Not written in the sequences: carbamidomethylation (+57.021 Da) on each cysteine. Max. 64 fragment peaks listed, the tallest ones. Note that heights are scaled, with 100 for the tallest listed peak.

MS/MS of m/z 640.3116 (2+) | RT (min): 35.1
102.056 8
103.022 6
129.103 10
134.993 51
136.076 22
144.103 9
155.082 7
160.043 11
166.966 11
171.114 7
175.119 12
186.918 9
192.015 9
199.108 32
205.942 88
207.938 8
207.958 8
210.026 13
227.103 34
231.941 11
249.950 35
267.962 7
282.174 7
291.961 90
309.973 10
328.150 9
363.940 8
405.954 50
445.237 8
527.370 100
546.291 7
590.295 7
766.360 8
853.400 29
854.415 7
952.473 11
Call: TPEVSGYTYEK(+6)
Estimated confidence: 0.99
Modifications: a heavy SILAC label on K11
Precursor mass error: +0.9 ppm
Explained intensity: 19%
Bonds covered: 7 of 10
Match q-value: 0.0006
Organism: Mus musculus
Residues whose order the peaks leave open: T1-P2, G6-Y7, E10-K11
Ion assignments: E immonium (102.06), Y immonium (136.08), a2 (171.11), b2 (199.11), y2 (282.17), b3 (328.15), y3 (445.24), y4 (546.29), y6 (766.36), y7 (853.40), y8 (952.47)

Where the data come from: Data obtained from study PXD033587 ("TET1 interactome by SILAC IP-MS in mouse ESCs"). The sample under study is from Mus musculus. Digestion of the proteins employed trypsin. Spectra from LTQ Orbitrap Velos, fragmentation method HCD.